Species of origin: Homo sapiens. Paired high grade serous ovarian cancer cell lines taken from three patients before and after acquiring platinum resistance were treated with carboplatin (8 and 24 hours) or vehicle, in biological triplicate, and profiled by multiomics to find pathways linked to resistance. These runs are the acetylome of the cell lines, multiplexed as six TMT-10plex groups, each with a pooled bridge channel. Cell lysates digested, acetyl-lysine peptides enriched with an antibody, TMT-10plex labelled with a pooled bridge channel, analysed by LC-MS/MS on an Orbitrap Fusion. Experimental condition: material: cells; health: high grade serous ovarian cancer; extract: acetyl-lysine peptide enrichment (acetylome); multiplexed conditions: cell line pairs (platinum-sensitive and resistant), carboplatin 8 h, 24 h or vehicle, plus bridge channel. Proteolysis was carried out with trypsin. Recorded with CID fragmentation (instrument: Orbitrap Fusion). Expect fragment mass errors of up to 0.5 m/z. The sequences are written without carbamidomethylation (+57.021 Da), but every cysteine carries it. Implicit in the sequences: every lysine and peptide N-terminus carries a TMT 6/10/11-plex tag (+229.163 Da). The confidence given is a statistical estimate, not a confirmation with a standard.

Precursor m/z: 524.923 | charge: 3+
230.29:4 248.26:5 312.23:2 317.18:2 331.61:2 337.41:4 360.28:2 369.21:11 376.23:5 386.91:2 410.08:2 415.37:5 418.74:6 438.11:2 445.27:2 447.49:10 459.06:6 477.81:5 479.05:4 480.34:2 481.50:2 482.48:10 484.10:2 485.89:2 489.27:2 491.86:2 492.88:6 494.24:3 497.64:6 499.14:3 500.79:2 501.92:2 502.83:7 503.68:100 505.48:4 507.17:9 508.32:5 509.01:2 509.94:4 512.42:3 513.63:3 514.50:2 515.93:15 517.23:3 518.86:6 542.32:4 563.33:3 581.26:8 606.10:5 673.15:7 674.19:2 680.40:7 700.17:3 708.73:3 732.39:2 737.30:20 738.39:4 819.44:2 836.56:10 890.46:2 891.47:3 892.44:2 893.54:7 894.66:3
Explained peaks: y5 or b5 = 737.30; y5^2+ or b5^2+ = 369.21; b6 or y6 = 836.56; y7^2+ = 447.49; b3 = 581.26; y7 = 893.54; b4 = 680.40; y7 M+1 = 894.66; b3-H2O = 563.33; y2 = 312.23; b2 = 480.34
Likeliest peptide: SYTVGVMM(+15.99)M(+15.99)HR (strong, 90%); or SYTVGVM(+15.99)MM(+15.99)HR (very weak, 10%)
Modified residues: oxidation on M8 and oxidation on M9 | Formula: C63[13C]4H110N17[15N]O19S3 | Matched intensity: 22% | Backbone bonds with an ion: 4 of 10 | Measured neutral mass: 1571.747 Da | Residues whose order the peaks leave open: S1-Y2, G5-M9, H10-R11